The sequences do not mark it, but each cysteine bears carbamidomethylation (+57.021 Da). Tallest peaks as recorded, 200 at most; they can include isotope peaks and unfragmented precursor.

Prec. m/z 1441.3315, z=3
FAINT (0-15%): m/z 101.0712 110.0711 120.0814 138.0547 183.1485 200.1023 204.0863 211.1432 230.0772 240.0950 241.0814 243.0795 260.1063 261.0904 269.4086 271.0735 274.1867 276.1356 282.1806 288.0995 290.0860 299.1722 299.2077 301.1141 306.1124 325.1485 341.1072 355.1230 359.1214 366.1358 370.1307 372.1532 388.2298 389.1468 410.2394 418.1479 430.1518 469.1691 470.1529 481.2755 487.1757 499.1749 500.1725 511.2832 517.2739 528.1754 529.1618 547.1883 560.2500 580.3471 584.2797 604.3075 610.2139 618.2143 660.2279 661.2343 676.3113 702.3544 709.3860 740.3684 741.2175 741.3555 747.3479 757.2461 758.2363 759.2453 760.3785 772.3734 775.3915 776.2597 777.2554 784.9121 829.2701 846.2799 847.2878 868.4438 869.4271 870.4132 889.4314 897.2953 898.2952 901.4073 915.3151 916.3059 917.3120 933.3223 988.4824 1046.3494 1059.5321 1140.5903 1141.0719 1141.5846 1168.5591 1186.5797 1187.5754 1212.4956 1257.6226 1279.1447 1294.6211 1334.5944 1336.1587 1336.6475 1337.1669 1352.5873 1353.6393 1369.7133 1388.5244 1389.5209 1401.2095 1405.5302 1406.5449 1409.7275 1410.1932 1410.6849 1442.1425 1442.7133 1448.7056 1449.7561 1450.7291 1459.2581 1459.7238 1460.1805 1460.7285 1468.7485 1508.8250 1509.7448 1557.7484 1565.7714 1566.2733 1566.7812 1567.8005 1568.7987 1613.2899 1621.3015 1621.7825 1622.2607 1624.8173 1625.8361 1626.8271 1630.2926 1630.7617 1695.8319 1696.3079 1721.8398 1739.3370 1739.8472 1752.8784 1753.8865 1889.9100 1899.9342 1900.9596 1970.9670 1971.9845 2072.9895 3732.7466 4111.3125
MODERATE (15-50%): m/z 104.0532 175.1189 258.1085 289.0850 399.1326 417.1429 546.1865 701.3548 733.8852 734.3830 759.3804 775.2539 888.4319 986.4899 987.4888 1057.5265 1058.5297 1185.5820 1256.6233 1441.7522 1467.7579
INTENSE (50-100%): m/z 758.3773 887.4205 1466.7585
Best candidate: (fo)-EMQENDASMQNVVFDYLHATAFQGTPLAQAVEGPSENVR (prob. 0.70)
Observed mass: 4320.973 Da
Matched peaks:
101.0712,immonium Q
104.0532,immonium M
110.0711,immonium H
120.0814,immonium F
175.1189,y1
183.1485,PL-CO internal
200.1023,AQ internal
211.1432,PL internal
230.0772,ND internal
258.1085,QE internal
260.1063,MQ internal
261.0904,a2
271.0735,b2-H2O
274.1867,y2
276.1356,FQ internal
282.1806,PLA internal
289.0850,b2
290.0860,b2 iso1
299.1722,QAV internal
301.1141,NDA internal
341.1072,END-H2O internal
359.1214,END internal
372.1532,QEN internal
388.2298,y3
389.1468,a3
399.1326,b3-H2O
410.2394,PLAQ internal
417.1429,b3
418.1479,b3 iso1
481.2755,PLAQA internal
487.1757,QEND internal
517.2739,y4
528.1754,b4-H2O
529.1618,b4-NH3
546.1865,b4
547.1883,b4 iso1
580.3471,PLAQAV internal
604.3075,y5
660.2279,b5
661.2343,b5 iso1
701.3548,y6
702.3544,y6 iso1
733.8852,y14++
734.3830,y14++ iso1
740.3684,y7-H2O
741.3555,y7-NH3
757.2461,b6-H2O
758.2363,b6-NH3
758.3773,y7
759.2453,b6-NH3 iso1
759.3804,y7 iso1
760.3785,y7 iso2
775.2539,b6
776.2597,b6 iso1
829.2701,b7-NH3
887.4205,y8
888.4319,y8 iso1
889.4314,y8 iso2
915.3151,b8-H2O
916.3059,b8-NH3
917.3120,b8-NH3 iso1
933.3223,b8
986.4899,y9
987.4888,y9 iso1
1046.3494,b9-H2O
1057.5265,y10
1058.5297,y10 iso1
1059.5321,y10 iso2
1168.5591,y11-NH3
1185.5820,y11
1186.5797,y11 iso1
1187.5754,y11 iso2
1256.6233,y12
1257.6226,y12 iso1
1336.1587,y25++
1369.7133,y13
1405.5302,b12
1406.5449,b12 iso1
1466.7585,y14
1467.7579,y14 iso1
1565.7714,y29++
1566.2733,y29++ iso1
1566.7812,y29++ iso2
1621.3015,y30-NH3++
1624.8173,y16
1752.8784,y17
1753.8865,y17 iso1
1899.9342,y18

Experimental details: The sample originates from Mus musculus. Experimental condition: genotype: wild type; material: heart; extract: integral membrane fraction (carbonate-extracted); time: adult. Proteins were cut into peptides with trypsin.